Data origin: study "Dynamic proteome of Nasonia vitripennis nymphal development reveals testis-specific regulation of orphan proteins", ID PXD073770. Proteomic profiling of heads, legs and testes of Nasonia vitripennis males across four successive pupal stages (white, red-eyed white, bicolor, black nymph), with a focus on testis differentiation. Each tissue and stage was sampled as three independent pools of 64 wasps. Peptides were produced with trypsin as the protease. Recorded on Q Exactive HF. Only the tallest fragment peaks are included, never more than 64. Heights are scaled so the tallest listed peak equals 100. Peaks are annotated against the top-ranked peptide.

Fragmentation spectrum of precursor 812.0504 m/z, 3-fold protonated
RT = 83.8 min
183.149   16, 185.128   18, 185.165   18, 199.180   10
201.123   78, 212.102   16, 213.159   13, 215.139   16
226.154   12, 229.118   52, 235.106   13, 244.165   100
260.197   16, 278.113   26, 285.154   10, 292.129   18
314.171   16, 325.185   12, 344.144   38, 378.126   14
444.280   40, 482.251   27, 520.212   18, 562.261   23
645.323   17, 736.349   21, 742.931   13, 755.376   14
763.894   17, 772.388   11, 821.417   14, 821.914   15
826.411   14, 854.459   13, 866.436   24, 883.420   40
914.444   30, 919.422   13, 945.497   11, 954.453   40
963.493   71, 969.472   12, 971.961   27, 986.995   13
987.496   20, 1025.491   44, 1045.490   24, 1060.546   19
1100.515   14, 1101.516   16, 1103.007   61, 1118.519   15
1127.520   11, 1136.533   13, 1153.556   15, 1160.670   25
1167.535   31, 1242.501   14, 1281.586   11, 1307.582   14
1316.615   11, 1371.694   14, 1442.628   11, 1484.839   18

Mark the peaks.
244.165 y2, 1025.491 y9, 954.453 y8, 883.420 y7, 278.113 b2, 562.261 b5, 736.349 y6, 987.496 b10, 1101.516 b11-H2O isotope, 1118.519 b11, 1153.556 y10, 826.411 b8-NH3, 1100.515 b11-H2O, 378.126 FDD internal, 755.376 b7-NH3, 1136.533 y10-NH3, 325.185 NPI internal, 969.472 b10-H2O, 226.154 y2-H2O, 1281.586 b12, 772.388 b7, 1127.520 y21-NH3²⁺, 1316.615 y11, 285.154 NLG internal

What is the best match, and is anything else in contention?
1. YNLGNPIAGSMYQAAFDDYVPK | 99%

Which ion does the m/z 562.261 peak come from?
m/z 562.261 corresponds to b5, i.e. the first 5 residues (YNLGN), charge 1+.

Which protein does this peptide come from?
Uncharacterized protein (100117585, A0A7M7G3Y8), residues 181 to 202.

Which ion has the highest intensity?
Assignment for m/z 244.165: y2, i.e. the last 2 residues (PK), charge 1+.